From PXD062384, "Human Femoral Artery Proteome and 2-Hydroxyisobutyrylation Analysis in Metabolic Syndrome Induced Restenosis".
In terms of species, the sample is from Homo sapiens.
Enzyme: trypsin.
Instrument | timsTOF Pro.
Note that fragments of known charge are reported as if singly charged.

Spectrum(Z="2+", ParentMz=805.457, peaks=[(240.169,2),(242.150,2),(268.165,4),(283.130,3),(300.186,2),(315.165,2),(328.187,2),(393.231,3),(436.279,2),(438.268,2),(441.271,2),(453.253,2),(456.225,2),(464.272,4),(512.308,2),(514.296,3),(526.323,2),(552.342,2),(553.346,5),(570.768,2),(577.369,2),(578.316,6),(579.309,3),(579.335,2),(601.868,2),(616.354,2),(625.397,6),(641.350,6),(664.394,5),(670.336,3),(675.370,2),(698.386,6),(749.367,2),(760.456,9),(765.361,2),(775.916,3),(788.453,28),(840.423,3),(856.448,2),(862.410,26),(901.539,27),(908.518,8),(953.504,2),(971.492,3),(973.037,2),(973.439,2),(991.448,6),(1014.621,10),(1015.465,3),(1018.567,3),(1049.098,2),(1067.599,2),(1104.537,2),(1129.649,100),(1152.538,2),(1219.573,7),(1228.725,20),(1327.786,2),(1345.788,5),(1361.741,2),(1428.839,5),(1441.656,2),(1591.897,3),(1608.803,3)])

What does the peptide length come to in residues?
A total of 14 residues.

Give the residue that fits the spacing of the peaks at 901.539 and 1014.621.
The step is 113.082; leucine or isoleucine (L/I) has residue mass 113.084 and matches it.

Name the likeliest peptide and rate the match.
RVHANPLLIDVVTY
Probability: 99%

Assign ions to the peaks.
283.130 [y2] | 328.187 [int(IDV)] | 436.279 [a4] | 438.268 [int(NPLL)] | 441.271 [int(LIDV)] | 464.272 [b4] | 552.342 [int(PLLID)] | 578.316 [b5] | 664.394 [b12++] | 675.370 [b6] | 760.456 [a7] | 788.453 [b7] | 901.539 [b8] | 1014.621 [b9] | 1129.649 [b10] | 1228.725 [b11] | 1327.786 [b12] | 1428.839 [b13]

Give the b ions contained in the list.
b4, b5, b6, b7, b8, b9, b10, b11, b12 and b13.

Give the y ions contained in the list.
y2.

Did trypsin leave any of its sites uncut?
Yes, 1: after R1.